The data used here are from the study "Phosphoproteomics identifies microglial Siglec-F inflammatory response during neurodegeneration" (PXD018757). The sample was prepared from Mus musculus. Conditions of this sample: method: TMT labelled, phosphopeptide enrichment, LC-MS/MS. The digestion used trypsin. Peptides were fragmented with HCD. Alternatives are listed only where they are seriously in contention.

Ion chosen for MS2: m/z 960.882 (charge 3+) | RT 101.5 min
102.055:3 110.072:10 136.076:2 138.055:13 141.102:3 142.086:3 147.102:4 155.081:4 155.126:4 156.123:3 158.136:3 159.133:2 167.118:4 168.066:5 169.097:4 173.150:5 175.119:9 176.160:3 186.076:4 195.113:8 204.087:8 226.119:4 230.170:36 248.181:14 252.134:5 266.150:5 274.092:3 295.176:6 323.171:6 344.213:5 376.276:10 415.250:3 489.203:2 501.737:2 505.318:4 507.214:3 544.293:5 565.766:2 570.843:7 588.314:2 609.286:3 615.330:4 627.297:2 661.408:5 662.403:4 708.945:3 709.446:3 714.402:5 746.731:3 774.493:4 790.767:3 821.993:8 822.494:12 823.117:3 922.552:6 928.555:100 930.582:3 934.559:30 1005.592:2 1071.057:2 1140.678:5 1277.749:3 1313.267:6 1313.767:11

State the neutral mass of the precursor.
From (m/z − 1.00728) × 3 we get 2879.624 Da.

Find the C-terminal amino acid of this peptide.
Lysine (K)

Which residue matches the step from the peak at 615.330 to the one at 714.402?
The spacing of 99.072 matches valine (V), whose residue mass is 99.068.

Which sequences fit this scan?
{"[TMT6plex]-NAEAVK[TMT6plex]S[Phospho]PEK[TMT6plex]EGVLGVEK[TMT6plex]": "very high"}

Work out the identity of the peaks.
* 376.28 = y_1
* 505.32 = y_2
* 661.41 = y_4
* 774.49 = y_5
* 930.58 = y_7
* 708.95 = y_9 2+
* 821.99 = y_11 2+
* 344.21 = b_1
* 415.25 = b_2
* 544.29 = b_3
* 615.33 = b_4
* 714.40 = b_5
* 1140.68 = b_7-H3PO4
* 570.84 = b_7-H3PO4 2+
* 102.06 = imm. E
* 230.17 = cleaved tag
* 709.45 = y_9 2+ iso1
* 822.49 = y_11 2+ iso1